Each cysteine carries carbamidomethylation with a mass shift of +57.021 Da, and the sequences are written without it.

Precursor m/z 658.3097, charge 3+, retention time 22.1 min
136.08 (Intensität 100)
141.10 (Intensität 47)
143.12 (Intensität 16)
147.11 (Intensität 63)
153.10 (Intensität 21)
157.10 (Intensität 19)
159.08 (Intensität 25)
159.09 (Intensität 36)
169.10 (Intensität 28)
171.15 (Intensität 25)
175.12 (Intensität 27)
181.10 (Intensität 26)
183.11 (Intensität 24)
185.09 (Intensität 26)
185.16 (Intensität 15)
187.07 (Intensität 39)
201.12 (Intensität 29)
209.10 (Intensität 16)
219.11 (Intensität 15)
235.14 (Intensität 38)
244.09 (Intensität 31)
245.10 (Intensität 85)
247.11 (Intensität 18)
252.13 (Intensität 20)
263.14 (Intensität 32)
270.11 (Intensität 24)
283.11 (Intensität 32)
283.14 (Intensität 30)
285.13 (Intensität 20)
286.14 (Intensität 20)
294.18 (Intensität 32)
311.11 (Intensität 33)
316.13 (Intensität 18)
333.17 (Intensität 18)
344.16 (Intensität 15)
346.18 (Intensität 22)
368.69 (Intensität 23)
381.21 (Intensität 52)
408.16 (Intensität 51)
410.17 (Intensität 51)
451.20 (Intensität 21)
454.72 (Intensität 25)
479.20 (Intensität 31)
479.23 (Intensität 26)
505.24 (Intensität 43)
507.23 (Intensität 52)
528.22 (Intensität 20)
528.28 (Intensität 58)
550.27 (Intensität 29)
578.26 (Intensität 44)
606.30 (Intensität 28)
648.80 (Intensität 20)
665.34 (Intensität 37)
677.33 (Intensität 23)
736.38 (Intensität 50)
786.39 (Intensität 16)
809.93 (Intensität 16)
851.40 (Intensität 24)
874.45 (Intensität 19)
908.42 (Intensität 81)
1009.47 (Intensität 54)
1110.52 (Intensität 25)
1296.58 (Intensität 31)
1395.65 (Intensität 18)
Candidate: APM[+15.9949]YVVGETTGDAHFSFK
Match confidence: near certain, 99%
Lower-ranked matches: none
Modifications: oxidation on M3 | Elemental formula: C89H129N21O28S | Mass error: +1.8 ppm | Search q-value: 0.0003
Ions assigned: 136.08 = imm(Y); 141.10 = a2; 147.11 = y1; 157.10 = internal VG; 159.08 = internal TG; 169.10 = b2; 187.07 = internal GE; 209.10 = internal AH; 235.14 = internal YV-28; 244.09 = internal GDA; 245.10 = internal PM[+15.9949]; 252.13 = b3-64; 263.14 = internal YV; 283.11 = internal M[+15.9949]Y-28; 285.13 = internal HF; 286.14 = internal VGE; 294.18 = y2; 311.11 = internal M[+15.9949]Y; 316.13 = b3; 333.17 = y5(2+); 368.69 = y6(2+); 381.21 = y3; 408.16 = internal PM[+15.9949]Y; 410.17 = internal M[+15.9949]YV; 451.20 = a4; 454.72 = y8(2+); 479.20 = b4; 505.24 = y9(2+); 507.23 = internal PM[+15.9949]YV; 528.28 = y4; 550.27 = a5; 578.26 = b5; 606.30 = internal PM[+15.9949]YVV; 648.80 = y12(2+); 665.34 = y5; 677.33 = b6; 736.38 = y6; 851.40 = y7; 908.42 = y8; 1009.47 = y9; 1110.52 = y10; 1296.58 = y12; 1395.65 = y13

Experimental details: Proteins were subjected to digestion with trypsin. Spectra were recorded on Q Exactive using HCD fragmentation.